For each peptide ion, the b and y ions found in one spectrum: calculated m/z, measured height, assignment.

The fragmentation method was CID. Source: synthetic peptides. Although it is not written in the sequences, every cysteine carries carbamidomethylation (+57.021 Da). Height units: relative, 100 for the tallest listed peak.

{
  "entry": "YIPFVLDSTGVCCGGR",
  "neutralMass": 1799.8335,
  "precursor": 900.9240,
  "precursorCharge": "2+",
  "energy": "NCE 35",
  "peaks": [[762.850, 100, "y14^2"], [1181.504, 12, "y11"], [765.313, 8, "y7"], [609.223, 8, "y5"], [1068.420, 7, "y10"], [620.344, 6, "b5"], [733.428, 5, "b6"], [1524.693, 5, "y14"], [1280.572, 4, "y12"], [866.361, 4, "y8"], [1036.535, 4, "b9"], [848.455, 4, "b7"], [1192.625, 4, "b11"], [819.392, 3, "y15^2"], [708.292, 2, "y6"], [953.393, 2, "y9"], [935.487, 2, "b8"], [449.193, 1, "y4"], [1352.656, 1, "b12"], [374.207, 1, "b3"], [1427.641, 1, "y13"], [521.276, 1, "b4"], [591.255, 1, "y11^2"], [640.790, 1, "y12^2"], [289.162, 1, "y3"], [477.200, 1, "y9^2"], [1569.708, 1, "b14"], [277.155, 1, "b2"]]
}

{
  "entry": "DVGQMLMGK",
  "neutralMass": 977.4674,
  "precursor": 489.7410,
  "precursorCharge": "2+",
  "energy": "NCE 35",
  "peaks": [[764.379, 100, "y7"], [579.299, 46, "y5"], [335.175, 36, "y3"], [775.348, 27, "b7"], [215.103, 24, "b2"], [707.358, 23, "y6"], [448.259, 23, "y4"], [644.307, 22, "b6"], [204.134, 19, "y2"], [400.183, 16, "b4"], [272.124, 13, "b3"], [432.228, 9, "y8^2"], [531.223, 9, "b5"], [832.369, 6, "b8"], [382.693, 4, "y7^2"], [147.113, 3, "y1"], [354.183, 2, "y6^2"], [290.153, 1, "y5^2"], [863.448, 1, "y8"]]
}

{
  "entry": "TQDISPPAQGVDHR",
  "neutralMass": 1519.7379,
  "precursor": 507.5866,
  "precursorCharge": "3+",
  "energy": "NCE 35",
  "peaks": [[646.323, 100, "y12^2"], [532.268, 19, "y10^2"], [588.810, 15, "y11^2"], [488.752, 13, "y9^2"], [230.114, 12, "b2"], [345.140, 6, "b3"], [458.225, 5, "b4"], [312.178, 4, "y2"], [583.295, 4, "y5"], [427.205, 2, "y3"], [440.225, 2, "y8^2"], [545.257, 1, "b5"], [711.353, 1, "y6"], [879.443, 1, "y8"], [292.151, 1, "y5^2"], [642.309, 1, "b6"], [356.180, 1, "y6^2"], [710.352, 1, "y13^2"], [976.496, 1, "y9"], [526.273, 1, "y4"], [782.390, 1, "y7"], [810.399, 1, "b8"], [175.119, 1, "y1"], [156.593, 1, "y2^2"], [673.820, 1, "b13^2"], [938.458, 1, "b9"], [391.699, 1, "y7^2"], [214.106, 1, "y3^2"], [1209.575, 1, "b12"], [1063.528, 1, "y10"], [995.479, 1, "b10"], [263.640, 1, "y4^2"], [739.362, 1, "b7"], [1094.548, 1, "b11"], [1176.612, 1, "y11"]]
}

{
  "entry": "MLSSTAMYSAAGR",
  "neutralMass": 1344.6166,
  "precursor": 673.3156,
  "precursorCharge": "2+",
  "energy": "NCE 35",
  "peaks": [[1101.499, 100, "y11"], [755.350, 94, "y7"], [826.388, 82, "y8"], [624.310, 80, "y6"], [461.247, 59, "y5"], [374.215, 27, "y4"], [1014.467, 27, "y10"], [927.435, 26, "y9"], [591.281, 24, "b6"], [245.132, 18, "b2"], [885.384, 16, "b8"], [303.178, 14, "y3"], [722.321, 14, "b7"], [551.253, 12, "y11^2"], [972.417, 11, "b9"], [520.244, 11, "b5"], [1114.491, 10, "b11"], [332.164, 10, "b3"], [232.140, 9, "y2"], [1043.454, 5, "b10"], [607.795, 5, "y12^2"], [1214.583, 3, "y12"], [419.196, 2, "b4"], [1171.512, 2, "b12"], [464.221, 1, "y9^2"], [507.737, 1, "y10^2"], [378.179, 1, "y7^2"], [413.697, 1, "y8^2"]]
}

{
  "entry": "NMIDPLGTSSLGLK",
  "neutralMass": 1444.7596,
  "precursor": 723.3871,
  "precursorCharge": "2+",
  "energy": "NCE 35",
  "peaks": [[1087.599, 100, "y11"], [972.572, 93, "y10"], [1200.683, 44, "y12"], [359.175, 32, "b3"], [474.202, 21, "b4"], [762.436, 18, "y8"], [705.414, 18, "y7"], [246.091, 14, "b2"], [486.790, 13, "y10^2"], [684.339, 10, "b6"], [600.845, 9, "y12^2"], [604.366, 9, "y6"], [842.408, 5, "b8"], [666.366, 5, "y13^2"], [875.520, 4, "y9"], [544.303, 3, "y11^2"], [741.360, 3, "b7"], [517.334, 3, "y5"], [1299.661, 3, "b13"], [317.218, 2, "y3"], [1129.556, 2, "b11"], [929.440, 2, "b9"], [571.254, 2, "b5"], [430.302, 1, "y4"], [1186.577, 1, "b12"], [1016.472, 1, "b10"], [438.263, 1, "y9^2"], [260.197, 1, "y2"], [353.211, 1, "y7^2"], [1331.724, 1, "y13"]]
}

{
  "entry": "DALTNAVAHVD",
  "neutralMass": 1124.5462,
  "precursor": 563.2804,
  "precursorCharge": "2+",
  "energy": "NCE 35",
  "peaks": [[826.405, 100, "y8"], [447.227, 86, "b9^2"], [540.278, 75, "y5"], [441.209, 72, "y4"], [470.248, 68, "y9^2"], [893.448, 55, "b9"], [725.358, 54, "y7"], [370.172, 42, "y3"], [496.762, 37, "b10^2"], [300.155, 33, "b3"], [685.352, 32, "b7"], [401.203, 32, "b4"], [586.283, 31, "b6"], [611.315, 27, "y6"], [756.389, 23, "b8"], [233.113, 17, "y2"], [939.489, 15, "y9"], [187.071, 11, "b2"], [515.246, 8, "b5"], [992.516, 6, "b10"], [505.767, 5, "y10^2"], [413.706, 2, "y8^2"], [363.182, 1, "y7^2"], [270.642, 1, "y5^2"], [1010.527, 1, "y10"]]
}

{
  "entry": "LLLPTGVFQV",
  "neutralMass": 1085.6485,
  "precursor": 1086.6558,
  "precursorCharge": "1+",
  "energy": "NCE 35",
  "peaks": [[747.404, 100, "y7"], [860.488, 46, "y8"], [969.577, 30, "b9"], [694.450, 25, "b7"], [841.518, 19, "b8"], [595.381, 3, "b6"], [393.213, 2, "y3"], [549.303, 2, "y5"], [650.351, 1, "y6"], [538.360, 1, "b5"], [437.312, 1, "b4"], [973.572, 1, "y9"], [492.282, 1, "y4"], [340.259, 1, "b3"]]
}

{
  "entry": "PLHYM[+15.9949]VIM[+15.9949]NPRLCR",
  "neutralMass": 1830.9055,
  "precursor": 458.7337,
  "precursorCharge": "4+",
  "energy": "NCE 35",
  "peaks": [[587.813, 100, "y9^2"], [538.279, 52, "y8^2"], [578.958, 52, "y13^3"], [481.737, 41, "y7^2"], [329.655, 30, "b5^2"], [495.577, 30, "y11^3"], [348.203, 24, "b3"], [661.331, 17, "y10^2"], [541.263, 15, "y12^3"], [379.189, 14, "b6^2"], [742.862, 14, "y11^2"], [441.223, 14, "y10^3"], [658.302, 11, "b5"], [757.370, 11, "b6"], [511.266, 10, "b4"], [408.219, 8, "y6^2"], [359.188, 8, "y8^3"], [435.731, 7, "b7^2"], [351.197, 5, "y5^2"], [256.137, 5, "b4^2"], [614.796, 3, "b10^2"], [448.234, 3, "y3"], [566.270, 3, "b9^2"], [175.119, 3, "y1"], [509.248, 3, "b8^2"], [211.144, 2, "b2"], [234.467, 2, "y5^3"], [302.671, 1, "y4^2"], [553.272, 1, "b13^3"], [870.454, 1, "b7"], [174.605, 1, "b3^2"], [224.620, 1, "y3^2"], [335.150, 1, "y2"], [272.482, 1, "y6^3"], [321.493, 1, "y7^3"], [604.335, 1, "y4"], [701.388, 1, "y5"], [202.116, 1, "y4^3"], [749.389, 1, "b12^2"], [815.430, 1, "y6"], [811.392, 1, "y12^2"]]
}